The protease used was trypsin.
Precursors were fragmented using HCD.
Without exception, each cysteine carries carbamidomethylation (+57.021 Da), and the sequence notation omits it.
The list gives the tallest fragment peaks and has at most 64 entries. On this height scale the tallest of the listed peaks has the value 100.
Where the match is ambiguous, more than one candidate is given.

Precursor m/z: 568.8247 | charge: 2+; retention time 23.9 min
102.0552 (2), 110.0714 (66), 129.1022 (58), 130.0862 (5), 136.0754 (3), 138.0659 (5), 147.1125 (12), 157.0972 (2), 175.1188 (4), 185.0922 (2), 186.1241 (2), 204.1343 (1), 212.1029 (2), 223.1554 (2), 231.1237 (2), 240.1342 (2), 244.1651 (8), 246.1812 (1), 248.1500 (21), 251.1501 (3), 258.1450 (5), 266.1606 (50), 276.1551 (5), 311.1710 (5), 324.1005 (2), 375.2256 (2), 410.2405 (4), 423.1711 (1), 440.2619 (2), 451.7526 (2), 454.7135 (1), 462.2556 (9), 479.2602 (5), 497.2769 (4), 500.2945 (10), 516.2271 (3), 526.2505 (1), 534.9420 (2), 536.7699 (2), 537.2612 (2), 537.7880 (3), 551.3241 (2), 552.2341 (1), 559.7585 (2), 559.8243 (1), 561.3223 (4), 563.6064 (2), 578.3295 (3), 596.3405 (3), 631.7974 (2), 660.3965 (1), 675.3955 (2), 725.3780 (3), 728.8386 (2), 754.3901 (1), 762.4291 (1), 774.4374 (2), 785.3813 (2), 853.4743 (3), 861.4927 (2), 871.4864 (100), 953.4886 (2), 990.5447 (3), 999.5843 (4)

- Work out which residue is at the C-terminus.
  Lysine, K.

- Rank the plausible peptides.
  HKPNVVSVEK
Certainty: 0.99
Alternatives: nothing close

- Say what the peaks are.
  871.49 y(8); 110.07 imm H; 129.10 y(1)-H2O; 266.16 b(2); 248.15 b(2)-H2O; 147.11 y(1); 500.29 y(9) 2+; 462.26 y(4); 311.17 int(PNV); 276.16 y(2); 130.09 y(1)-NH3; 258.15 y(2)-H2O; 999.58 y(9); 410.24 int(PNVV); 561.32 y(5); 853.47 y(8)-H2O; 990.54 b(9); 596.34 int(PNVVSV); 675.40 b(6); 212.10 int(PN); 102.06 imm E; 774.44 y(7); 861.49 b(8); 375.23 y(3); 559.82 precursor-H2O 2+; 660.40 y(6); 762.43 b(7)

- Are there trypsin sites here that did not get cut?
  It has none.

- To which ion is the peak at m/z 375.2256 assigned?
  What appears at m/z 375.2256 is y(3), namely the last 3 residues (VEK), charge 1+.